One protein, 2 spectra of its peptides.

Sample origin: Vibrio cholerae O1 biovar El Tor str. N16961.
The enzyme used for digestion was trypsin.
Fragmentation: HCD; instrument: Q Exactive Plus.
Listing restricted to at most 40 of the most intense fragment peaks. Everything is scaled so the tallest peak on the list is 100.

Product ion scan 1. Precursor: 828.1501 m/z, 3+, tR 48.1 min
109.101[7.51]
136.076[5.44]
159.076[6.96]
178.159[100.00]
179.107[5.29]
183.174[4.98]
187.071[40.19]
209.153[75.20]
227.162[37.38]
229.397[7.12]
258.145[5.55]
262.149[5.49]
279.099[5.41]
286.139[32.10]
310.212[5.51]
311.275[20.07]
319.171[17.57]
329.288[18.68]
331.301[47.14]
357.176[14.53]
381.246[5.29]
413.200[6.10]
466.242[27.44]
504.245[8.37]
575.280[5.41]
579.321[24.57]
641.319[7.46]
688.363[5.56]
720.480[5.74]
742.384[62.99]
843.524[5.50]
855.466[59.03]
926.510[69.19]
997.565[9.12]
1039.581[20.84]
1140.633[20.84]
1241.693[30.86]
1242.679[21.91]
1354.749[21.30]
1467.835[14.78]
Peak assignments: y2 +SR (262.149) | y3 +G (319.171) | y4 +F (466.242) | y5 +I (579.321) | y6 +Y (742.384) | y7 +L (855.466) | y8 +A (926.510) | y9 +L (1039.581) | y10 +T (1140.633) | y11 +T (1241.693) | y12 +L (1354.749) | y13 +I (1467.835) | b2 +GE (187.071) | b3 +V (286.139) | b4 +A (357.176) | b5 +F (504.245) | b6 +A (575.280) | b7 +L (688.363) | b10-H2O (997.565) | a2 (159.076) | a3 (258.145) | Imm-Y (136.076)
Shortlist:
* GEVAFALLTLILTTLALYIFGSR (near certain)

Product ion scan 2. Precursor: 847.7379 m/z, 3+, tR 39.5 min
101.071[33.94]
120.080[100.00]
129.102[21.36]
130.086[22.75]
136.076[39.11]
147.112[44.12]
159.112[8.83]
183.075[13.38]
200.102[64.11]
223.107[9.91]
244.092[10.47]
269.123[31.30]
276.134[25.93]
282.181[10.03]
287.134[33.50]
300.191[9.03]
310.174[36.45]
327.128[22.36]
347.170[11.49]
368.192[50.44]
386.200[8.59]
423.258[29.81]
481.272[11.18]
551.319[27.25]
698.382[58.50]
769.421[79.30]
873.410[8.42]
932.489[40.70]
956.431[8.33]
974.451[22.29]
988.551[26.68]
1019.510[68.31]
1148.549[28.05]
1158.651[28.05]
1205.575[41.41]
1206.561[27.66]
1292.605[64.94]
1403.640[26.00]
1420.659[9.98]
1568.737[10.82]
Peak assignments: y1 +K (147.112) | y2 +Y (310.174) | y3 +L (423.258) | y4 +Q (551.319) | y5 +F (698.382) | y6 +A (769.421) | y7 +Y (932.489) | y8 +S (1019.510) | y9 +E (1148.549) | y10 +G (1205.575) | y11 +S (1292.605) | y12 +Q (1420.659) | y16^2+ (956.431) | b2 +AQ (200.102) | b3 +S (287.134) | b4 +V (386.200) | b8 (873.410) | b9 +T (974.451) | y1-H2O (129.102) | y1-NH3 (130.086) | y12-NH3 (1403.640) | b2-NH3 (183.075) | b3-H2O (269.123) | b4-H2O (368.192) | b5-H2O (481.272) | int. DQ (244.092) | int. FQ (276.134) | int. SVL-H2O (282.181) | int. SVL (300.191) | int. AFQ (347.170) | Imm-Q (101.071) | Imm-F (120.080) | Imm-Y (136.076)
Shortlist:
* AQSVLMDQTFQSGESYAFQLYK (near certain)

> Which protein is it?
Maltose/maltodextrin transport system permease protein MalF (malF, Q9KL06).

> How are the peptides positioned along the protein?
GEVAFALLTLILTTLALYIFGSR (48-70), AQSVLMDQTFQSGESYAFQLYK (115-136).

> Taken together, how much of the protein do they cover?
Covered: 45 of 524 residues = 9%.